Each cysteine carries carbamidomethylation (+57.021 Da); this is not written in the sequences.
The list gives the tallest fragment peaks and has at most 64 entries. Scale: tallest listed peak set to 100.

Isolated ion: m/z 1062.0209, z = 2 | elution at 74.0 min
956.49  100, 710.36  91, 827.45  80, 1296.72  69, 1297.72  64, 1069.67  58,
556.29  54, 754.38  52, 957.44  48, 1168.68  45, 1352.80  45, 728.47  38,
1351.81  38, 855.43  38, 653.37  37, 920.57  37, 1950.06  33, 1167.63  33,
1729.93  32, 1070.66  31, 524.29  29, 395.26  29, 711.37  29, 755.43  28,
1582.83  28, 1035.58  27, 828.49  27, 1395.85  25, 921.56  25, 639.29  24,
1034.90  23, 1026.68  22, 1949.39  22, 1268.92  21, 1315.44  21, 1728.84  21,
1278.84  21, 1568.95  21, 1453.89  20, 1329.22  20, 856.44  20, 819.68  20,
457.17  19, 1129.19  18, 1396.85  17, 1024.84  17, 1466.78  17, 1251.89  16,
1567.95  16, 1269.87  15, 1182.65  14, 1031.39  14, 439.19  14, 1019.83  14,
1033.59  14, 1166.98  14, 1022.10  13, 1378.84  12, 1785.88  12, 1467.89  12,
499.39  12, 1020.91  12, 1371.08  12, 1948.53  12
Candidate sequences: {"[Formyl]-NWQVTAVNILTTTEEGYR": "90%"}
PTMs: formylation on the N-terminus
Monoisotopic mass: 2122.0331 Da
Precursor error: -2.8 ppm
Explained intensity: 64%
Bonds covered: 14 of 17
Neutral mass: 2122.027 Da
Residues the ladder does not order: N1-Q3, Y17-R18
Ion assignments: 395.26 = y3 | 524.29 = y4 | 653.37 = y5 | 754.38 = y6 | 855.43 = y7 | 956.49 = y8 | 1069.67 = y9 | 1182.65 = y10 | 1296.72 = y11 | 1395.85 = y12 | 1466.78 = y13 | 1567.95 = y14 | 457.17 = b3 | 556.29 = b4 | 728.47 = b6 | 827.45 = b7 | 1167.63 = b10 | 1728.84 = b15 | 1785.88 = b16 | 439.19 = b3-H2O | 639.29 = b5-H2O | 710.36 = b6-H2O | 1351.81 = b12-H2O | 1582.83 = b14-NH3 | 755.43 = y6 M+1 | 828.49 = b7 M+1 | 856.44 = y7 M+1 | 957.44 = y8 M+1 | 1070.66 = y9 M+1 | 1297.72 = y11 M+1 | 1396.85 = y12 M+1 | 1467.89 = y13 M+1

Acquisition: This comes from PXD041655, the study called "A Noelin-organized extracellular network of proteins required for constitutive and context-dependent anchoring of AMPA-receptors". The study covers Mus musculus and Rattus norvegicus. Recorded for this sample: method: Orbitrap Elite, nanoLC-MS/MS, CID top-10, positive; genotype: wild type; treatment: affinity purification with anti-GluA1-4 antibody mix. Digestion was done with trypsin. Fragmented using CID. Fragments were measured at unit resolution, so match them within 0.5 m/z.